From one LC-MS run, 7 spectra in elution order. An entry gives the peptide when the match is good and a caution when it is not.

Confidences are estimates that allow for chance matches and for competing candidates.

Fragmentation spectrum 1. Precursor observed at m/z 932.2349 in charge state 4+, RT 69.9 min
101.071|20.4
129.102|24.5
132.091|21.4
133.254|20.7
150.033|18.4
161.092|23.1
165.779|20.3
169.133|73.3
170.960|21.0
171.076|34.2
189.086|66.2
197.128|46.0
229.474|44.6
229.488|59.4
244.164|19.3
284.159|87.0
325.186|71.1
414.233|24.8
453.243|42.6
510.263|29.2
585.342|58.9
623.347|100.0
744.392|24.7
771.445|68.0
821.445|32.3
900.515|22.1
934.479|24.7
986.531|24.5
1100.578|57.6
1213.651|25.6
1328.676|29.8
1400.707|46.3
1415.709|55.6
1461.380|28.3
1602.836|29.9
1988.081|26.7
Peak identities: internal PVQQGL (623.347), b3-H2O (284.159), internal PV-CO (169.133), internal PVQ (325.186), y8 (771.445), b2 (189.086), y6 (585.342), y11 (1100.578), y14 (1415.709), y27(2+) (1400.707), internal PV (197.128), internal PVQQ (453.243), b2-H2O (171.076), y13 (1328.676), internal PVQQG (510.263), y12 (1213.651), internal PTSK (414.233), y10 (986.531), y1-H2O (129.102), a2 (161.092), immonium Q (101.071), y2 (244.164)
Proposed sequence: STIPVQQGLPTSKSEITNQLSVSDINSQSVGGARPK as its M+2 isotope - 55%; alternatively STIPVQQ(deam)GLPTSKSEITNQLSVSDINSQSVGGARPK as its M+1 isotope - 10%; alternatively STIPVQ(deam)QGLPTSKSEITNQLSVSDINSQSVGGARPK as its M+1 isotope - 10%; alternatively STIPVQQGLPTSKSEITN(deam)QLSVSDINSQSVGGARPK as its M+1 isotope - 10%; alternatively something else - 15%
The extra dalton could be deamidation or an isotope peak.
Observed mass: 3724.910 Da (M+2 peak)

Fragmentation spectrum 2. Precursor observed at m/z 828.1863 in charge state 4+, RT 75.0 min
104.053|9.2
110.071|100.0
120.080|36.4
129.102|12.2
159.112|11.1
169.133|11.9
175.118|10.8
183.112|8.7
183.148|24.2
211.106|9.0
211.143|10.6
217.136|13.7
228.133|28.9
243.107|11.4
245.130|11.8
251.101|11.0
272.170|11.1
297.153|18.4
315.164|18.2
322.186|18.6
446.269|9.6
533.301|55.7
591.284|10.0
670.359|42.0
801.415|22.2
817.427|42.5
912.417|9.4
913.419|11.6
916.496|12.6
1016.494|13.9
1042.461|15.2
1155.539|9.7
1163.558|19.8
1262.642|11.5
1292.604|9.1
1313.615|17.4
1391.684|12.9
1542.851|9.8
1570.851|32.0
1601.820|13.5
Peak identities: immonium H (110.071), y5 (533.301), y7 (817.427), y6 (670.359), immonium F (120.080), b14 (1570.851), b2 (228.133), internal PL-CO (183.148), y15(2+) (801.415), b3-H2O (297.153), b3 (315.164), y15 (1601.820), y13 (1391.684), y8 (916.496), y12 (1262.642), y1 (175.118), internal PL (211.143), a14 (1542.851), y4 (446.269), b2-NH3 (211.106)
Proposed sequence: LNSVQSSERPLFLVHPIEGSTTVFHSLASR as its M+1 isotope - 85%; alternatively something else - 15%
Bonds covered: 12 of 29
Observed mass: 3308.716 Da (M+1 peak)
Order not shown by the fragments: L1-N2, V4-V14, P16-I17, G19-T22, L27-S29

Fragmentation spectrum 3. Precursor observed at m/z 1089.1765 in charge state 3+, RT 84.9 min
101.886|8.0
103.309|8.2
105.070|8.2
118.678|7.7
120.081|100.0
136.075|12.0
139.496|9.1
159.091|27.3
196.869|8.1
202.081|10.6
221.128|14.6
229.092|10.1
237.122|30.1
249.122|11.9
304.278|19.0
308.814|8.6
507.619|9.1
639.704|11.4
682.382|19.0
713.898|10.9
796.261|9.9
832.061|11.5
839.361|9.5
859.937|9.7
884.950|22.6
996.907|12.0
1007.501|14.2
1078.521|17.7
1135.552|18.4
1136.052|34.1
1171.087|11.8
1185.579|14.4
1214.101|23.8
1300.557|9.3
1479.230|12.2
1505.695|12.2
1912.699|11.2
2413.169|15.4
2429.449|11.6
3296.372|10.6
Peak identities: immonium F (120.081), b19(2+) (1136.052), y2 (237.122), immonium W (159.091), b21(2+) (1214.101), b14(2+) (884.950), b6 (682.382), b18(2+) (1078.521), internal TF-CO (221.128), b20(2+) (1185.579), b16(2+) (1007.501), immonium Y (136.075), internal TF (249.122), internal NS (202.081), internal NN (229.092), y7 (839.361)
Proposed sequence: LRISPDRVYINYYDMNAAN(deam)VGWNNSTFA - 35%; alternatively something else - 65%
Observed mass: 3264.508 Da

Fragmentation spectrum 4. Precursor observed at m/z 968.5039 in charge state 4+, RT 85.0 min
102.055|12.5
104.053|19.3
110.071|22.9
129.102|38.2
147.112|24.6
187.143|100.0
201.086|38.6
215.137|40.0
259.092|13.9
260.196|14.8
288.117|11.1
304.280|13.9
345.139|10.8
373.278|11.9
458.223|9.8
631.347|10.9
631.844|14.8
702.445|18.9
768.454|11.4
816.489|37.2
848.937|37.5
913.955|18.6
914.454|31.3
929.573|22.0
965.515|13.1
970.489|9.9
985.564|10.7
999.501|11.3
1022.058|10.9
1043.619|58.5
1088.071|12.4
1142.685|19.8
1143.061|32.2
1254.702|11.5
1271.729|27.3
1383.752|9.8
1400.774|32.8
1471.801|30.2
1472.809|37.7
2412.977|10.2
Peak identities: y3(2+) (187.143), y10 (1043.619), b2 (215.137), internal AE (201.086), y1-H2O (129.102), y14 iso1 (1472.809), b16(2+) (848.937), y8 (816.489), y13 (1400.774), b22(2+) (1143.061), b17(2+) (914.454), y14 (1471.801), y12 (1271.729), y1 (147.112), immonium H (110.071), y9 (929.573), y11 (1142.685), immonium M (104.053), y7 (702.445), b12(2+) (631.844), y2 (260.196), internal EE (259.092), immonium E (102.055), y3 (373.278), y12-NH3 (1254.702), b8 (768.454), b19(2+) (999.501), internal TAD (288.117), internal GSAE (345.139), y13-NH3 (1383.752)
Proposed sequence: TIGTKPVAHIDQ(deam)FTADMLGSAELAEEVNLNGSGKLLK as its M+2 isotope - 80%; alternatively TIGTKPVAHIDQFTADMLGSAELAEEVNLNGSGKLLK as its M+3 isotope - 10%
The extra dalton could be deamidation or an isotope peak.
Observed mass: 3869.986 Da (M+2 peak)

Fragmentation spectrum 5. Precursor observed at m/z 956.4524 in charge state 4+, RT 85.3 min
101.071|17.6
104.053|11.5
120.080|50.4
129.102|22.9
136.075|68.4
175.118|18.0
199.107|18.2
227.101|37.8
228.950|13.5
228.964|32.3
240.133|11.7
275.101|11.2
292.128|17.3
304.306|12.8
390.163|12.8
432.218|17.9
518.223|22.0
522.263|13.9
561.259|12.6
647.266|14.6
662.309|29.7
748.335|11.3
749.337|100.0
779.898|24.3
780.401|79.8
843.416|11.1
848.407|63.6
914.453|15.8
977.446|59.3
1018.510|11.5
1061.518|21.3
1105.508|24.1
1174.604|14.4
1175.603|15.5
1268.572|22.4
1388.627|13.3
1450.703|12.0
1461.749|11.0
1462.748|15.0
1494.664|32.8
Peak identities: y6 (749.337), immonium Y (136.075), y7 (848.407), y8 (977.446), immonium F (120.080), internal PE (227.101), y12 (1494.664), y5 (662.309), y9 (1105.508), y10 (1268.572), internal YQPE (518.223), b10 (1061.518), internal PE-CO (199.107), y1 (175.118), y3 (432.218), immonium Q (101.071), internal YQ (292.128), b9 (914.453), b11 iso1 (1175.603), internal PEYQE (647.266), b11 (1174.604), b10-H2O(2+) (522.263), internal PEY (390.163), y4 (561.259), b13 (1450.703), b2-H2O (240.133), b18(2+) (1018.510), b8 (843.416)
Proposed sequence: EKAANSLEAFIFETQDKLYQPEYQEVSTEEQR as its M+2 isotope - 80%; alternatively EKAANSLEAFIFETQDKLYQ(deam)PEYQEVSTEEQR as its M+1 isotope - 15%
The extra dalton could be deamidation or an isotope peak.
Observed mass: 3821.780 Da (M+2 peak)

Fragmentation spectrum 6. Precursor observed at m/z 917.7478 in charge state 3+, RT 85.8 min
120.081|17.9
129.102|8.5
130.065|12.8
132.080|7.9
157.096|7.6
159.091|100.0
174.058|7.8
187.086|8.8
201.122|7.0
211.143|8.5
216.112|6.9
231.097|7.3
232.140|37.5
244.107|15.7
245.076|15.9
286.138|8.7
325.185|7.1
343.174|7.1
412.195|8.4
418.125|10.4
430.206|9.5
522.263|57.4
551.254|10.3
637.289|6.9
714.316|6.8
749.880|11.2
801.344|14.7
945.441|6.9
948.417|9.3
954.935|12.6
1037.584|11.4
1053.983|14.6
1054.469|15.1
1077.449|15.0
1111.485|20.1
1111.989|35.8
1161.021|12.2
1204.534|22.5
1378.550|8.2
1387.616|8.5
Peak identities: immonium W (159.091), y2 (232.140), y19(2+) iso1 (1111.989), y21(2+) (1204.534), y19(2+) (1111.485), immonium F (120.081), internal ED (245.076), internal GW (244.107), y9 (1077.449), y7 (801.344), y20(2+) (1161.021), y5 (551.254), b4 (430.206), y8 (948.417), a2 (129.102), b4-H2O (412.195), y12 (1378.550), b2 (157.096), b3 (343.174), internal GW-CO (216.112), y6 (714.316)
Proposed sequence: VGWSVDFSRPQLGEDEFSYGFDGR as its M+1 isotope - 90%
Bonds covered: 11 of 23
Observed mass: 2750.222 Da (M+1 peak)
Order not shown by the fragments: V1-G2, D6-L12, G13-D15, G20-D22, G23-R24

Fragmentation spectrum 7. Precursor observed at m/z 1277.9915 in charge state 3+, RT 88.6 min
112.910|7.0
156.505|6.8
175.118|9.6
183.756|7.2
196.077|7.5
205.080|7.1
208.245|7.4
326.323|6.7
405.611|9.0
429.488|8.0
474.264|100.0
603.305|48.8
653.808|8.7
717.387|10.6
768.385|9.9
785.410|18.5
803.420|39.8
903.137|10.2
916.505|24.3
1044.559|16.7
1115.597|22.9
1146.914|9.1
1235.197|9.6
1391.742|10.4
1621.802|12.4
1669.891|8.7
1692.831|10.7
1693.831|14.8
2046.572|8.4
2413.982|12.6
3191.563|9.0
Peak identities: y4 (474.264), y5 (603.305), y7 (803.420), y8 (916.505), y10 (1115.597), b8 (785.410), y9 (1044.559), y15 iso1 (1693.831), y14 (1621.802), y15 (1692.831), y12 (1391.742), b8-NH3 (768.385), y1 (175.118)
Proposed sequence: IASAQTNVSALETQVAAAVQALADDYLAQLSLEPTTR as its M+2 isotope - 70%; alternatively IASAQTNVSALETQVAAAVQ(deam)ALADDYLAQLSLEPTTR as its M+1 isotope - 5%; alternatively IASAQTNVSALETQ(deam)VAAAVQALADDYLAQLSLEPTTR as its M+1 isotope - 5%; alternatively something else - 20%
The extra dalton could be deamidation or an isotope peak.
Observed mass: 3830.953 Da (M+2 peak)

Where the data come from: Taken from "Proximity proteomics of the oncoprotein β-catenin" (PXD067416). Biological source: Homo sapiens. The protease used was trypsin. Spectra from LTQ Orbitrap Velos, fragmentation method HCD.